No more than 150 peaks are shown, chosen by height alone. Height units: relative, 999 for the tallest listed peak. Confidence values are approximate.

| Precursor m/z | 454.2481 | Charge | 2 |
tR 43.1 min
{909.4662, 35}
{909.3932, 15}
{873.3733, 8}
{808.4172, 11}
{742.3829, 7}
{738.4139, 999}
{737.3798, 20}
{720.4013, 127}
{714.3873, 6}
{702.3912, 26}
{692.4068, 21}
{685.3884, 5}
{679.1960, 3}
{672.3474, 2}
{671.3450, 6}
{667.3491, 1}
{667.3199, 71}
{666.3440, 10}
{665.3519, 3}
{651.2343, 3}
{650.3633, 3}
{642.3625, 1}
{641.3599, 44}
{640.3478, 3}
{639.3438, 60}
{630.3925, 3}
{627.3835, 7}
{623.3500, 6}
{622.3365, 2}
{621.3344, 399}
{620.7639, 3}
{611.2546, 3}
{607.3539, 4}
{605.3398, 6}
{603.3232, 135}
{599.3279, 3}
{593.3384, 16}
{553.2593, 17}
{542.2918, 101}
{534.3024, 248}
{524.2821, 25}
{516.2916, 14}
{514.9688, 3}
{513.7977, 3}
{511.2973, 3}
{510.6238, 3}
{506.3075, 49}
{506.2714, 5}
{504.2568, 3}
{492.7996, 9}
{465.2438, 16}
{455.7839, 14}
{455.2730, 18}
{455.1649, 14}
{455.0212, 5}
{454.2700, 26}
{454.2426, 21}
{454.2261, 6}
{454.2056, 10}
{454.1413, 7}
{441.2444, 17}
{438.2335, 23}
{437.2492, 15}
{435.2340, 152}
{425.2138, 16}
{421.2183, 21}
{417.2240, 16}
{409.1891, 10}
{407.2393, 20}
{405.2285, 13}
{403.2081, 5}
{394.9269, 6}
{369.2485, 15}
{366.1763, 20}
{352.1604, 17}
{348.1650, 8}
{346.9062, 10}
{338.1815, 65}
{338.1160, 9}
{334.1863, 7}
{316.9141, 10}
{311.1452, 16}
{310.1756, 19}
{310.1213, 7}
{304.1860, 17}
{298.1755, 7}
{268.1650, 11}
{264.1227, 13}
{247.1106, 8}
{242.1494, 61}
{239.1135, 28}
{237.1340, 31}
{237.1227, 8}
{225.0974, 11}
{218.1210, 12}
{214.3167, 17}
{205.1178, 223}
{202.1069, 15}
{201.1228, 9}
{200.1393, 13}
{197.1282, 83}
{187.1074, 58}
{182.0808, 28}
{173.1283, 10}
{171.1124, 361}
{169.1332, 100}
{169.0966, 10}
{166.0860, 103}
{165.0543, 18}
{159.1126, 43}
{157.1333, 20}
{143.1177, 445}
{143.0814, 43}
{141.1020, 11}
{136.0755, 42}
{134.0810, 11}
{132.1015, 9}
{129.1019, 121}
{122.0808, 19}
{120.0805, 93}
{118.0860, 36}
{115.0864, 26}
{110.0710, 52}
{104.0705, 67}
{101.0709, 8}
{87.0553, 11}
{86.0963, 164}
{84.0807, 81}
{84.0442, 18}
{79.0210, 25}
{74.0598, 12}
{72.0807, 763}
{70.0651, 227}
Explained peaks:
y1 +Y	182.0808
y2 +K	310.1756
y4 +GA	438.2335
y5 +D	553.2593
y6 +L	666.3440
y7 +A	737.3798
y8 +A	808.4172
b2 +VA	171.1124
b3 +A	242.1494
a2	143.1177
immonium V	72.0807
immonium K-NH3	84.0807
immonium L/I	86.0963
immonium Y	136.0755
y6 isotope	667.3491
Possible sequences:
- VAALDGAKY 0.99
Precursor mass error: +0.6 ppm
Explained intensity: 30%
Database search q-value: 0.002
Protein match: Cystathionine gamma-lyase (CTH, P32929)
Taxon: Homo sapiens
Stretches of unproven order: G6-A7

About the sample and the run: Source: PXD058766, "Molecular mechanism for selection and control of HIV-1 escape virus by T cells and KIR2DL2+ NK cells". Species in the dataset: Homo sapiens and Human immunodeficiency virus 1. Conditions of this sample: strain: CD4.221-C*12:02; material: B lymphoblastoid cells; treatment: HIV-1 NL4-3 infection; genotype: virus wild type; time: 3 days post infection; extract: HLA class I peptides (W6/32 immunoprecipitation); fraction: odd fraction pool. Protease treatment was omitted before the peptides were measured. Mass spectrometer: Q Exactive HF.